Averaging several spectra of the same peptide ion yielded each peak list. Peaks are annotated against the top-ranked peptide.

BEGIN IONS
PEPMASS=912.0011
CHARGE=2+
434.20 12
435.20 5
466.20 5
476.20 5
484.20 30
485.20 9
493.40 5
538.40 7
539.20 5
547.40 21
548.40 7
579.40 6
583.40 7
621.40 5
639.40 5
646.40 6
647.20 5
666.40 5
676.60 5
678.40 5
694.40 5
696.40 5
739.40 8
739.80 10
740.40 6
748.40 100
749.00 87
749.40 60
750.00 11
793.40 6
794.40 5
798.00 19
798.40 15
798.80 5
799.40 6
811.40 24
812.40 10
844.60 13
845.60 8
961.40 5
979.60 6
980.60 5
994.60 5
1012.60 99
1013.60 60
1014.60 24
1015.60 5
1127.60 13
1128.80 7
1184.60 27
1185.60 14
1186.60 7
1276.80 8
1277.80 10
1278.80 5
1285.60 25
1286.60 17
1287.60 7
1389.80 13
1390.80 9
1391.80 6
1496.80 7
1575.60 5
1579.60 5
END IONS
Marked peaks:
y3 +WTK 434.20
y4 +I 547.40
y5 +V 646.40
y7 +PT 844.60
y9 +PA 1012.60
y10 +D 1127.60
y11 +G 1184.60
y12 +T 1285.60
y14++ +PI 748.40
y15++ +V 798.00
b5 538.40
b6 +T 639.40
b7 +G 696.40
b8 +D 811.40
b10 +PA 979.60
b13 +PTV 1276.80
b14 +I 1389.80
y9-H2O 994.60
b6-H2O 621.40
b7-H2O 678.40
b8-H2O 793.40
b10-H2O 961.40
y4 13C 548.40
b8 13C 812.40
y7 13C 845.60
y9 13C 1013.60
y11 13C 1185.60
y12 13C 1286.60
b14 13C 1390.80
Likeliest peptide: LDVPITGDPAPTVIWTK (confidence 99%)
Mods: none; Monoisotopic mass: 1821.9877 Da; Share of listed intensity explained: 58%; Bonds covered: 10 of 16

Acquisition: Sample organism: Danio rerio. For these spectra the fragmentation method was CID. Fragments were measured at unit resolution, so match them within 0.5 m/z.